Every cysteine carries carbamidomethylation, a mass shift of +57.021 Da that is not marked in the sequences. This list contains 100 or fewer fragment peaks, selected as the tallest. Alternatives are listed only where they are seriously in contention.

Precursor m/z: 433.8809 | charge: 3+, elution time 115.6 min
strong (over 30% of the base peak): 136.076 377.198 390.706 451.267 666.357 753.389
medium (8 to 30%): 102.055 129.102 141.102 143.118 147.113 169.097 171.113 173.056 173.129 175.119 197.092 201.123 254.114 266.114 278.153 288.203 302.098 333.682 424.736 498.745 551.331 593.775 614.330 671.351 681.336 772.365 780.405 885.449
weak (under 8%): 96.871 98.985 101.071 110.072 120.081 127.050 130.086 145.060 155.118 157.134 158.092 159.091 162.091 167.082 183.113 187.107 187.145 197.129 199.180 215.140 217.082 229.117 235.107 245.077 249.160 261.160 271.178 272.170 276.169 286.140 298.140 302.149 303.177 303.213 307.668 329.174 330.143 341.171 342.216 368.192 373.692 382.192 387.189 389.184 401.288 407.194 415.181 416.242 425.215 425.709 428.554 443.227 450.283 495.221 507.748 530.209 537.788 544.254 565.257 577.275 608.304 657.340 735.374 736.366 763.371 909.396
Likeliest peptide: LGDELDLHEMK (99%)
Elemental formula: C55H90N14O20S
Monoisotopic mass: 1298.6177 Da
Precursor error: +2.5 ppm
Matched intensity: 18%
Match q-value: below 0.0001
Measured neutral mass: 1298.621 Da
Peak labels: 772.365: y6+ | 143.118: a2+ | 593.775: y10++ | 129.102: y1-H2O+ | 147.113: y1+ | 102.055: Imm-E | 885.449: y7+ | 278.153: y2+ | 498.745: y8-H2O++ | 171.113: b2+ | 544.254: y4+ | 657.340: y5+ | 389.184: y3-H2O+ | 130.086: y1-NH3+ | 443.227: y7++ | 507.748: y8++ | 565.257: y9++ | 110.072: Imm-H | 286.140: b3+ | 329.174: y5++ | 407.194: y3+ | 387.189: a4+ | 415.181: b4+

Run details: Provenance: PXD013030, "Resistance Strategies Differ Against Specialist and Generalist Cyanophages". The sample: organism: Synechococcus; treatment: cyanophage infection. The protein sample was treated with trypsin for digestion. MS/MS on Q Exactive, fragmentation by HCD.